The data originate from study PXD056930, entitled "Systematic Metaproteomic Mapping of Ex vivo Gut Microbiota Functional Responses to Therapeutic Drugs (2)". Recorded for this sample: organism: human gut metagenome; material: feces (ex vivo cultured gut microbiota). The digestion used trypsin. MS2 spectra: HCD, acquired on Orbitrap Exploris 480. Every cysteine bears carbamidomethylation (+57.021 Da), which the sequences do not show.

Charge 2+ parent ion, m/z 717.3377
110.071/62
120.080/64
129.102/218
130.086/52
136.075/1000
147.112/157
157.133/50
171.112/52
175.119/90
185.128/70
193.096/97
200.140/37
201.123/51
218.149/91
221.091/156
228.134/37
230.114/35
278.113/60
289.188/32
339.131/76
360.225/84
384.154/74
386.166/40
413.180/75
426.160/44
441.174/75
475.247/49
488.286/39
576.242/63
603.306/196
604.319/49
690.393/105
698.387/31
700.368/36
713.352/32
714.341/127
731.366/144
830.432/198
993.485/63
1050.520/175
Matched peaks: 147.112 (y1), 218.149 (y2), 289.188 (y3), 360.225 (y4), 475.247 (y5), 603.306 (y7), 731.366 (y8), 830.432 (y9), 993.485 (y10), 1050.520 (y11), 221.091 (b2), 384.154 (b3), 441.174 (b4), 129.102 (y1-H2O), 130.086 (y1-NH3), 200.140 (y2-H2O), 201.123 (y2-NH3), 713.352 (y8-H2O), 714.341 (y8-NH3), 193.096 (a2), 413.180 (a4), 228.134 (internal VQ), 278.113 (internal GYG), 136.075 (imm. Y)
Sequence: YGYGYVQGADAAAK
Confidence in the match: 0.99
Chemical formula: C65H92N16O21 | Error: -1.0 ppm | Share of listed intensity explained: 78% | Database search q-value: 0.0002